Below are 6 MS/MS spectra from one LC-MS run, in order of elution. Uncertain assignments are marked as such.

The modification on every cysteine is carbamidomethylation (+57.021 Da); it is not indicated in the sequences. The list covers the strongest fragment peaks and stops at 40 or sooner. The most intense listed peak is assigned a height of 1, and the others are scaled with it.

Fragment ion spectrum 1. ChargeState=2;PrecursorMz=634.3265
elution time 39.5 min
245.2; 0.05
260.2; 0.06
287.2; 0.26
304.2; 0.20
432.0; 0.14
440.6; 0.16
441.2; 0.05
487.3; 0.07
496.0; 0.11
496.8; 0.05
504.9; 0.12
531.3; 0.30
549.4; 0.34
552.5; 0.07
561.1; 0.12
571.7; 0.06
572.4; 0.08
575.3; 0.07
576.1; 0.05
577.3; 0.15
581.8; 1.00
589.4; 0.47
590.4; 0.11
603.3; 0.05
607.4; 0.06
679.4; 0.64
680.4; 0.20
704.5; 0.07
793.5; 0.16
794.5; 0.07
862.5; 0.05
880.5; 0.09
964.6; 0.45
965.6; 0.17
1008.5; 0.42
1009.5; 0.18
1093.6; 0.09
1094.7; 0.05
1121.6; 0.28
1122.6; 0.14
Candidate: FRPYDNSQLK (near certain, 99%)
Formula: C57H86N16O17; Backbone bonds with an ion: 7 of 9; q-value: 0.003; Protein match: Phenylalanine--tRNA ligase beta subunit (pheT, Q601U6)
Assigned peaks: 260.2: y2, 589.4: y5, 704.5: y6, 964.6: y8, 304.2: b2, 679.4: b5, 793.5: b6, 880.5: b7, 1008.5: b8, 504.9: b8^2, 1121.6: b9, 572.4: y5-NH3, 287.2: b2-NH3, 862.5: b7-H2O, 1093.6: a9, 590.4: y5 13C, 680.4: b5 13C, 794.5: b6 13C, 965.6: y8 13C, 1009.5: b8 13C, 1122.6: b9 13C

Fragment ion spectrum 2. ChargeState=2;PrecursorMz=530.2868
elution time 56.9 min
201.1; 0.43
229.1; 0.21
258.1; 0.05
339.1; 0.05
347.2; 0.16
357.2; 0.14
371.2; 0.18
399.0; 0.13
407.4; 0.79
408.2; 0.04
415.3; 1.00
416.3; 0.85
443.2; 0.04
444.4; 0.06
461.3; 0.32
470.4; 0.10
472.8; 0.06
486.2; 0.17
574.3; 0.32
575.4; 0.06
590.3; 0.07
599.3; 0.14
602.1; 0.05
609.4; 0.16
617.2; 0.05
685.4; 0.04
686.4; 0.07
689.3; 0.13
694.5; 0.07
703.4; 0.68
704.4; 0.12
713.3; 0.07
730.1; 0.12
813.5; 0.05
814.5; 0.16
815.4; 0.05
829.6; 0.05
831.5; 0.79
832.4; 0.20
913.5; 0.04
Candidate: DIQELNSLK (near certain, 99%)
Formula: C45H78N12O17; Backbone bonds with an ion: 7 of 8; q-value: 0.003; Protein match: Transcription termination/antitermination protein NusA (nusA, Q5ZZV4)
Assigned peaks: 347.2: y3, 461.3: y4, 574.3: y5, 703.4: y6, 831.5: y7, 472.8: y8^2, 229.1: b2, 357.2: b3, 486.2: b4, 599.3: b5, 713.3: b6, 913.5: b8, 443.2: y4-H2O, 444.4: y4-NH3, 686.4: y6-NH3, 813.5: y7-H2O, 814.5: y7-NH3, 407.4: y7-H2O^2, 339.1: b3-H2O, 201.1: a2, 575.4: y5 13C, 704.4: y6 13C, 815.4: y7-NH3 13C, 832.4: y7 13C

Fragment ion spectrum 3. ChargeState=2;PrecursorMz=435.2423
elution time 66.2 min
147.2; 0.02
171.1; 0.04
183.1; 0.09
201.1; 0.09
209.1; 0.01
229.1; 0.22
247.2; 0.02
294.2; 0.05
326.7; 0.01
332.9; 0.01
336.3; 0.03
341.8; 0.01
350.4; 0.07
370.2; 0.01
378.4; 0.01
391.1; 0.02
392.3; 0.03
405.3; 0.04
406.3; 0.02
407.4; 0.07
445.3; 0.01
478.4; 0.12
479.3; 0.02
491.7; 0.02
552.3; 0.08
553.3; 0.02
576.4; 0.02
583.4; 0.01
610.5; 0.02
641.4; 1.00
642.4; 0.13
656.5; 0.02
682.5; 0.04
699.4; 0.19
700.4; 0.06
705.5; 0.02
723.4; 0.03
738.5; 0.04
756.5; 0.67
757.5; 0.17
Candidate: LGYEIFK (toss-up, 50%); alternatively IDYAFIK (long shot, 20%)
Assigned peaks, taking the likeliest candidate: 147.2: y1, 294.2: y2, 407.4: y3, 699.4: y5, 350.4: y5^2, 756.5: y6, 171.1: b2, 576.4: b5, 723.4: b6, 682.5: y5-NH3, 738.5: y6-H2O, 700.4: y5 13C, 757.5: y6 13C

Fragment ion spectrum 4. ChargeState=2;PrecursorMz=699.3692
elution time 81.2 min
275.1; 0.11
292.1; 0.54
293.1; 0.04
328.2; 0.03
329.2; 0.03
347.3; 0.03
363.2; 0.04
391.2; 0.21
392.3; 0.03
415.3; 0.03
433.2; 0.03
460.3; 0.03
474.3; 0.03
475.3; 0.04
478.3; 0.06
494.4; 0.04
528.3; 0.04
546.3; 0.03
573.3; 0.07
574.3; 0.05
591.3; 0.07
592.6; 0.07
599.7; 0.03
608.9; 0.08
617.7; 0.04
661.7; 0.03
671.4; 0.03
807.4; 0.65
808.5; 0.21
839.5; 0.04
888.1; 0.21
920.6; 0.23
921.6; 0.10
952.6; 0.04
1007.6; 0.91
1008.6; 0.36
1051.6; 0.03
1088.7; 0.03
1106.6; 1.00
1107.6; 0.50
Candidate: YQVSLDPTFSLK (near certain, 99%)
Formula: C65H100N14O20; Backbone bonds with an ion: 6 of 11; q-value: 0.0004; Protein match: P60-like lipoprotein (mhp364, Q600U0)
Assigned peaks: 347.3: y3, 494.4: y4, 807.4: y7, 920.6: y8, 1007.6: y9, 1106.6: y10, 292.1: b2, 391.2: b3, 478.3: b4, 591.3: b5, 1051.6: b9, 329.2: y3-H2O, 1088.7: y10-H2O, 608.9: y11-H2O^2, 275.1: b2-NH3, 460.3: b4-H2O, 573.3: b5-H2O, 363.2: a3, 392.3: b3 13C, 808.5: y7 13C, 921.6: y8 13C, 1008.6: y9 13C, 1107.6: y10 13C

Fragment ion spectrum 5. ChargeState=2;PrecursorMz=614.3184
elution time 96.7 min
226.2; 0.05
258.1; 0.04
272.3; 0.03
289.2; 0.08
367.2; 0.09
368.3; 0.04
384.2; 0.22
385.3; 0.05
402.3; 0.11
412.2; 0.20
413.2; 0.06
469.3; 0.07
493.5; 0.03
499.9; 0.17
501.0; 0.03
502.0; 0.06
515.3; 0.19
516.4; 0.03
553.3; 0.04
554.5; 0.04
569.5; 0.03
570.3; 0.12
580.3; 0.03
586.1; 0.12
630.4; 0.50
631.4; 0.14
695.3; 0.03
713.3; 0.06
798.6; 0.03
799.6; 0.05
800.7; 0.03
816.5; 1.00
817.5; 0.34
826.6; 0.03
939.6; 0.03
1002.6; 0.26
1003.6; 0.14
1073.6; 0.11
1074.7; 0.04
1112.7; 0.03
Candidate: GPAWWDLINR (near certain, 99%)
Formula: C58H82N16O14; Backbone bonds with an ion: 8 of 9; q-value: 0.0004; Protein match: Membrane lipoprotein (mhp640, Q5ZZR7)
Assigned peaks: 289.2: y2, 402.3: y3, 515.3: y4, 630.4: y5, 816.5: y6, 1002.6: y7, 502.0: y7^2, 1073.6: y8, 586.1: y9^2, 226.2: b3, 412.2: b4, 713.3: b6, 826.6: b7, 939.6: b8, 272.3: y2-NH3, 580.3: b5-H2O, 695.3: b6-H2O, 570.3: a5, 384.2: a4 or y3-H2O, 413.2: b4 13C, 516.4: y4 13C, 631.4: y5 13C, 817.5: y6 13C, 1003.6: y7 13C, 1074.7: y8 13C

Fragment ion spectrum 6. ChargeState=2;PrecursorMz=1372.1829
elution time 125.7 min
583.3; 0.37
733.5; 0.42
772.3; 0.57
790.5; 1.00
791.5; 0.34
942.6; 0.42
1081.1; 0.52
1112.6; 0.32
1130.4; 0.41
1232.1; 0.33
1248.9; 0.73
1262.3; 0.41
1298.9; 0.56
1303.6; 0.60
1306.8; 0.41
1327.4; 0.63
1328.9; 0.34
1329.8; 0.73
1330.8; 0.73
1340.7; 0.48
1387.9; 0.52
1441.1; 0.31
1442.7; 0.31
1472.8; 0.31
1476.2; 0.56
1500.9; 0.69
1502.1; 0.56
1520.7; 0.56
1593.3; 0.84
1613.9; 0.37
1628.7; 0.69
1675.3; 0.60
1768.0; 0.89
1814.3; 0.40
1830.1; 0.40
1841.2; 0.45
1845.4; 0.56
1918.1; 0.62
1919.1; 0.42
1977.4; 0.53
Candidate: EGVSPIPSFTDILNELQIGATDSDPK (very likely, 90%)
Formula: C120H191N29O44; Backbone bonds with an ion: 8 of 25; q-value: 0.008; Protein match: Uncharacterized protein (mhp275, Q601C7)
Assigned peaks: 733.5: y7, 790.5: y8, 1387.9: y13, 1500.9: y14, 1613.9: y15, 1830.1: y17, 1081.1: y20^2, 583.3: b6, 1841.2: b17, 1112.6: b11-H2O, 791.5: y8 13C, 1502.1: y14 13C

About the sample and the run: The study covers Mesomycoplasma hyopneumoniae 232 and Mycoplasma feriruminatoris. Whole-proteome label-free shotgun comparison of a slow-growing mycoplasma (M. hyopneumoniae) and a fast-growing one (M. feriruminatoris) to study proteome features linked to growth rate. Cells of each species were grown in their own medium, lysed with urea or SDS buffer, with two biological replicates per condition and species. Conditions of this sample: strain: 232; material: cells; medium: Hayflick medium without glucose with 0.5% sodium pyruvate; time: 48 h growth. Peptides were produced with trypsin as the protease. MS2 spectra: CID, acquired on LTQ Orbitrap Velos. The fragment scans are low resolution (about ±0.5 m/z).